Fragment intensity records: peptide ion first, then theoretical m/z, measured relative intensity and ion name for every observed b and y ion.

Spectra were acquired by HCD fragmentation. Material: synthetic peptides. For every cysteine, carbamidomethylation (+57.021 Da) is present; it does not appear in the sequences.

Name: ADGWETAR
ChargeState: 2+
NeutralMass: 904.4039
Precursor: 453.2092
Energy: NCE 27
mz_values: [175.119, 187.071, 244.093, 246.156, 331.666, 347.204, 360.177, 417.691, 430.172, 476.246, 662.326, 719.347, 834.374]
intensity_values: [5, 25, 3, 5, 5, 31, 2, 1, 3, 100, 16, 68, 17]
ion: ["y1", "b2", "b3", "y2", "y5++", "y3", "y6++", "y7++", "b4", "y4", "y5", "y6", "y7"]

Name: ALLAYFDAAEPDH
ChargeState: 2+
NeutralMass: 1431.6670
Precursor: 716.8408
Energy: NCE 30
mz_values: [156.077, 185.128, 271.104, 298.213, 368.156, 369.250, 497.199, 532.313, 532.720, 568.236, 639.273, 754.300, 901.369, 1064.432, 1135.469, 1248.553]
intensity_values: [19, 64, 5, 58, 100, 25, 16, 5, 3, 18, 23, 31, 42, 37, 32, 10]
ion: ["y1", "b2", "y2", "b3", "y3", "b4", "y4", "b5", "y9++", "y5", "y6", "y7", "y8", "y9", "y10", "y11"]

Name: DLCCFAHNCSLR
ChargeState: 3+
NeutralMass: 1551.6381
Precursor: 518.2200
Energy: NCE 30
mz_values: [175.119, 229.118, 288.203, 375.235, 389.149, 393.687, 429.206, 502.740, 535.266, 582.755, 649.309, 662.771, 786.368, 857.405, 1004.473]
intensity_values: [7, 13, 2, 4, 3, 17, 13, 17, 9, 47, 27, 100, 24, 20, 12]
ion: ["y1", "b2", "y2", "y3", "b3", "y6++", "y7++", "y8++", "y4", "y9++", "y5", "y10++", "y6", "y7", "y8"]

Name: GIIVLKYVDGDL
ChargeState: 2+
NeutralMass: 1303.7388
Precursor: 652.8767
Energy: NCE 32
mz_values: [132.102, 171.113, 247.129, 284.197, 383.265, 496.349, 681.309, 787.508, 809.404, 886.576, 922.488, 1021.556, 1134.641]
intensity_values: [46, 51, 30, 100, 43, 11, 13, 12, 42, 13, 61, 37, 8]
ion: ["y1", "b2", "y2", "b3", "b4", "b5", "y6", "b7", "y7", "b8", "y8", "y9", "y10"]

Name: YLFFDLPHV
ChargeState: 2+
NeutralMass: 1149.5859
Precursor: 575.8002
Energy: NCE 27
mz_values: [255.145, 277.155, 352.198, 424.223, 437.727, 465.282, 494.269, 580.309, 686.318, 727.377, 874.446, 987.530]
intensity_values: [5, 50, 37, 8, 9, 7, 1, 21, 1, 37, 100, 9]
ion: ["y2", "b2", "y3", "b3", "y7++", "y4", "y8++", "y5", "b5", "y6", "y7", "y8"]

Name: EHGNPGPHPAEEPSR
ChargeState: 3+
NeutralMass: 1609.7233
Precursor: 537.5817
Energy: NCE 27
mz_values: [175.119, 267.109, 268.117, 296.627, 324.130, 359.204, 393.193, 413.683, 438.173, 461.723, 462.210, 488.246, 497.728, 510.249, 538.760, 562.249, 587.286, 592.247, 617.289, 626.771, 644.307, 672.818, 688.326, 741.348, 785.379, 826.359, 922.438]
intensity_values: [3, 33, 3, 1, 4, 10, 46, 18, 7, 2, 1, 5, 2, 7, 9, 2, 100, 4, 6, 4, 12, 100, 6, 1, 41, 6, 1]
ion: ["y1", "b2", "b5++", "b6++", "b3", "y3", "y7++", "b8++", "b4", "y8++", "b9++", "y4", "b10++", "y9++", "y10++", "b11++", "y11++", "b6", "y5", "b12++", "y12++", "y13++", "y6", "y14++", "y7", "b8", "y8"]